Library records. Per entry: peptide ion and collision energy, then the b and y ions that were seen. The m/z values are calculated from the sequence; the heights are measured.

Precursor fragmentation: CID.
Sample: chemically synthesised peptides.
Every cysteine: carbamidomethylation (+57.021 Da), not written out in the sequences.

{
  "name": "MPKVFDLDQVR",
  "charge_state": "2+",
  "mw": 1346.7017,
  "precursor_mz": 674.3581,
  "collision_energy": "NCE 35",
  "peaks": {"229.101": [2, "b2+"],"274.187": [1, "y2+"],"302.170": [1, "b5++"],"357.195": [6, "b3+"],"373.196": [3, "y6++"],"402.246": [11, "y3+"],"416.225": [1, "b7++"],"456.264": [15, "b4+"],"473.739": [2, "b8++"],"496.264": [2, "y8++"],"517.273": [6, "y4+"],"560.311": [100, "y9++"],"587.302": [3, "b10++"],"603.332": [9, "b5+"],"608.838": [22, "y10++"],"630.357": [24, "y5+"],"718.359": [9, "b6+"],"745.384": [9, "y6+"],"831.443": [4, "b7+"],"892.452": [45, "y7+"],"946.470": [9, "b8+"],"991.521": [23, "y8+"],"1074.529": [1, "b9+"],"1119.616": [4, "y9+"],"1173.597": [5, "b10+"],"1216.668": [1, "y10+"]}
}

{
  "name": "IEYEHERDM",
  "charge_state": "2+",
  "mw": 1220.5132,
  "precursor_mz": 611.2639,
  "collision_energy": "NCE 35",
  "peaks": {"243.134": [18, "b2+"],"265.085": [5, "y2+"],"344.148": [18, "y5++"],"401.174": [1, "b6++"],"406.197": [7, "b3+"],"408.669": [3, "y6++"],"421.186": [15, "y3+"],"479.225": [14, "b7++"],"490.201": [100, "y7++"],"535.240": [4, "b4+"],"536.738": [65, "b8++"],"550.229": [27, "y4+"],"554.722": [28, "y8++"],"672.299": [11, "b5+"],"687.288": [51, "y5+"],"801.341": [9, "b6+"],"816.331": [31, "y6+"],"957.442": [2, "b7+"],"979.394": [45, "y7+"],"1072.469": [2, "b8+"],"1108.436": [4, "y8+"]}
}

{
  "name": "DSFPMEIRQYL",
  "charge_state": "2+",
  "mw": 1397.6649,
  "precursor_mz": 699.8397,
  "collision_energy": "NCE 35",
  "peaks": {"295.165": [3, "y2+"],"350.135": [2, "b3+"],"411.229": [6, "y6++"],"447.187": [5, "b4+"],"525.276": [100, "y8++"],"578.228": [13, "b5+"],"579.325": [39, "y4+"],"598.810": [62, "y9++"],"634.292": [82, "b10++"],"692.409": [18, "y5+"],"707.271": [2, "b6+"],"820.355": [14, "b7+"],"821.452": [9, "y6+"],"952.492": [4, "y7+"],"976.456": [8, "b8+"],"1049.545": [60, "y8+"],"1104.514": [14, "b9+"],"1196.613": [1, "y9+"]}
}

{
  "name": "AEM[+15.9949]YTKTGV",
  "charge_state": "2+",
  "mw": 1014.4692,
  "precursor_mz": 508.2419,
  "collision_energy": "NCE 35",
  "peaks": {"175.108": [4, "y2+"],"201.087": [12, "b2+"],"253.153": [1, "y5++"],"276.155": [11, "y3+"],"334.684": [1, "y6++"],"348.122": [26, "b3+"],"404.250": [22, "y4+"],"408.202": [100, "y7++"],"421.192": [1, "b7++"],"449.702": [9, "b8++"],"472.723": [10, "y8++"],"511.186": [1, "b4+"],"612.233": [15, "b5+"],"668.361": [62, "y6+"],"740.328": [8, "b6+"],"815.397": [38, "y7+"],"841.376": [10, "b7+"],"898.398": [8, "b8+"],"944.439": [1, "y8+"]}
}

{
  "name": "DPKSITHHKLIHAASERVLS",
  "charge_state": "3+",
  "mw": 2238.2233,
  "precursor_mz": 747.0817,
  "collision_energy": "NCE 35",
  "peaks": {"213.087": [1, "b2+"],"219.134": [1, "y2+"],"271.153": [1, "b5++"],"302.177": [1, "y5++"],"318.202": [2, "y3+"],"341.182": [5, "b3+"],"381.211": [2, "y7++"],"390.206": [2, "b7++"],"428.214": [9, "b4+"],"458.735": [3, "b8++"],"474.303": [8, "y4+"],"485.259": [30, "y9++"],"541.298": [4, "b5+"],"541.801": [14, "y10++"],"579.325": [11, "b10++"],"598.343": [14, "y11++"],"603.346": [19, "y5+"],"635.867": [17, "b11++"],"642.346": [18, "b6+"],"662.391": [30, "y12++"],"690.378": [33, "y6+"],"704.396": [34, "b12++"],"730.920": [41, "y13++"],"739.915": [14, "b13++"],"761.415": [42, "y7+"],"775.434": [7, "b14++"],"779.405": [5, "b7+"],"799.450": [27, "y14++"],"832.452": [40, "y8+"],"849.974": [45, "y15++"],"883.471": [6, "b16++"],"906.516": [20, "y16++"],"916.464": [6, "b8+"],"950.032": [100, "y17++"],"961.521": [8, "b17++"],"969.511": [32, "y9+"],"1014.079": [9, "y18++"],"1044.558": [5, "b9+"],"1062.605": [3, "y19++"],"1067.598": [5, "b19++"],"1082.595": [9, "y10+"],"1157.643": [2, "b10+"],"1195.679": [7, "y11+"],"1270.727": [3, "b11+"],"1323.774": [2, "y12+"]}
}

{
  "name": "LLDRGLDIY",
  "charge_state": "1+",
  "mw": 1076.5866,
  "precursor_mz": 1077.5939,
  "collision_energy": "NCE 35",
  "peaks": {"342.202": [1, "b3+"],"410.192": [1, "y3+"],"498.303": [4, "b4+"],"523.276": [1, "y4+"],"555.325": [1, "b5+"],"580.298": [1, "y5+"],"668.409": [2, "b6+"],"736.399": [16, "y6+"],"783.436": [100, "b7+"],"851.426": [2, "y7+"],"896.520": [9, "b8+"],"964.510": [1, "y8+"]}
}

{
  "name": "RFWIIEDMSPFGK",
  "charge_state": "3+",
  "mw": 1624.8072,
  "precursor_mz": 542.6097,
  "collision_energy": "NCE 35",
  "peaks": {"204.134": [3, "y2+"],"224.631": [2, "y4++"],"268.147": [1, "y5++"],"302.174": [6, "b4++"],"304.177": [2, "b2+"],"333.668": [9, "y6++"],"351.203": [4, "y3+"],"358.716": [82, "b5++"],"391.181": [14, "y7++"],"423.237": [44, "b6++"],"448.255": [45, "y4+"],"455.702": [58, "y8++"],"480.751": [42, "b7++"],"490.256": [8, "b3+"],"512.244": [32, "y9++"],"535.287": [68, "y5+"],"546.271": [1, "b8++"],"589.787": [53, "b9++"],"603.340": [100, "b4+"],"638.313": [5, "b10++"],"661.826": [2, "y11++"],"666.328": [30, "y6+"],"711.847": [18, "b11++"],"716.424": [75, "b5+"],"740.358": [6, "b12++"],"781.355": [61, "y7+"],"845.467": [16, "b6+"],"910.398": [71, "y8+"],"960.494": [23, "b7+"],"1023.482": [5, "y9+"],"1091.534": [1, "b8+"],"1178.566": [1, "b9+"]}
}

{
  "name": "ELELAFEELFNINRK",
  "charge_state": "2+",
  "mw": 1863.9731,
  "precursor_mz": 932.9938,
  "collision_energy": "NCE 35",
  "peaks": {"303.214": [5, "y2+"],"372.177": [14, "b3+"],"417.257": [24, "y3+"],"452.772": [1, "y7++"],"485.261": [5, "b4+"],"517.293": [6, "y8++"],"530.341": [21, "y4+"],"556.298": [12, "b5+"],"644.384": [70, "y5+"],"655.349": [18, "y10++"],"703.366": [12, "b6+"],"747.409": [65, "y12++"],"791.452": [84, "y6+"],"811.930": [42, "y13++"],"832.409": [16, "b7+"],"868.473": [25, "y14++"],"904.536": [58, "y7+"],"961.451": [19, "b8+"],"1033.579": [69, "y8+"],"1074.535": [18, "b9+"],"1162.621": [77, "y9+"],"1221.604": [9, "b10+"],"1309.690": [100, "y10+"],"1335.647": [4, "b11+"],"1380.727": [54, "y11+"],"1448.731": [8, "b12+"],"1493.811": [10, "y12+"],"1562.774": [1, "b13+"],"1622.854": [4, "y13+"],"1718.875": [6, "b14+"]}
}

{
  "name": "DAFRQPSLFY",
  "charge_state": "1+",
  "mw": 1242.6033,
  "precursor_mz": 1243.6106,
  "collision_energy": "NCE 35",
  "peaks": {"442.234": [1, "y3+"],"490.241": [7, "b4+"],"529.266": [1, "y4+"],"618.299": [5, "b5+"],"626.318": [4, "y5+"],"715.352": [1, "b6+"],"754.377": [1, "y6+"],"802.384": [1, "b7+"],"910.478": [2, "y7+"],"915.468": [3, "b8+"],"1057.547": [4, "y8+"],"1062.537": [12, "b9+"],"1128.584": [100, "y9+"]}
}

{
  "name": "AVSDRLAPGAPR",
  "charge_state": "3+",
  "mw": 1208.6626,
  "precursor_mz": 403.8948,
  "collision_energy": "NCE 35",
  "peaks": {"171.113": [10, "b2+"],"172.108": [1, "y3++"],"175.119": [1, "y1+"],"200.619": [1, "y4++"],"249.145": [100, "y5++"],"258.145": [1, "b3+"],"265.140": [1, "b5++"],"272.172": [2, "y2+"],"284.664": [3, "y6++"],"321.682": [2, "b6++"],"341.206": [1, "y7++"],"343.209": [30, "y3+"],"357.201": [55, "b7++"],"373.172": [3, "b4+"],"400.230": [2, "y4+"],"419.256": [1, "y8++"],"434.238": [1, "b9++"],"469.756": [1, "b10++"],"476.770": [5, "y9++"],"497.283": [56, "y5+"],"518.283": [1, "b11++"],"520.286": [81, "y10++"],"529.273": [1, "b5+"],"568.320": [1, "y6+"],"569.820": [1, "y11++"],"642.357": [3, "b6+"],"681.404": [1, "y7+"],"713.394": [33, "b7+"],"938.505": [1, "b10+"]}
}

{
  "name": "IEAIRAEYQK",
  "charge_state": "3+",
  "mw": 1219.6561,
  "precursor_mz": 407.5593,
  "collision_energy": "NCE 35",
  "peaks": {"138.089": [1, "y2++"],"147.113": [1, "y1+"],"219.621": [1, "y3++"],"243.134": [11, "b2+"],"275.171": [1, "y2+"],"284.142": [1, "y4++"],"292.182": [1, "b5++"],"314.171": [1, "b3+"],"392.222": [1, "b7++"],"397.711": [2, "y6++"],"427.255": [1, "b4+"],"438.235": [1, "y3+"],"454.253": [3, "y7++"],"473.753": [1, "b8++"],"489.772": [100, "y8++"],"537.783": [1, "b9++"],"554.293": [46, "y9++"],"567.277": [1, "y4+"],"583.356": [1, "b5+"],"638.314": [1, "y5+"],"654.393": [1, "b6+"],"783.436": [1, "b7+"],"794.416": [1, "y6+"],"907.500": [1, "y7+"],"946.499": [1, "b8+"]}
}